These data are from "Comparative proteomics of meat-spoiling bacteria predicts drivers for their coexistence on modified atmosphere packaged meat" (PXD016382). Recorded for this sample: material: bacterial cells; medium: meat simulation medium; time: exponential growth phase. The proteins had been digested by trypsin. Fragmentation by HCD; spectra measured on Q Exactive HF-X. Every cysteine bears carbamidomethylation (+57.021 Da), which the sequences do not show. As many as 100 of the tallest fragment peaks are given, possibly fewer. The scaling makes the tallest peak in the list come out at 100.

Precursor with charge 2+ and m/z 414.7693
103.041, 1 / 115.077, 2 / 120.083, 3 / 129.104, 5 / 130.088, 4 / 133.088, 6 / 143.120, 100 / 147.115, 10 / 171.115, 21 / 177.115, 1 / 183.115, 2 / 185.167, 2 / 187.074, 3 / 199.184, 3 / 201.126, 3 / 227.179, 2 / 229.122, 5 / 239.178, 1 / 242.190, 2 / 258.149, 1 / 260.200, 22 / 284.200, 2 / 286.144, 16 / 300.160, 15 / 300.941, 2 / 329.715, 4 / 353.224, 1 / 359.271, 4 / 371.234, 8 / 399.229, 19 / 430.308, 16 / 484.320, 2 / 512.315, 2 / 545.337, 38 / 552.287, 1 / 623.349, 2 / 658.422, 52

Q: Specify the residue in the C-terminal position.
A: K, that is, lysine.

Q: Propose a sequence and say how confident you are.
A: GLIDAVIK, probability 0.99

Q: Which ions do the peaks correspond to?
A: y1-H2O (129.104) | y1-NH3 (130.088) | a2 (143.120) | y1 (147.115) | b2 (171.115) | int DA (187.074) | int LI-CO (199.184) | int ID-CO (201.126) | int LI (227.179) | int ID (229.122) | y2-H2O (242.190) | y2 (260.200) | b3 (284.200) | int DAV (286.144) | int IDA (300.160) | y6²⁺ (329.715) | y3 (359.271) | a4 (371.234) | b4 (399.229) | y4 (430.308) | y5 (545.337) | y6 (658.422)

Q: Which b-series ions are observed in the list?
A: b2, b3 and b4.

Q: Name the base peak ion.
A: m/z 143.120 is a2: the first 2 residues (GL), charge 1+, minus CO.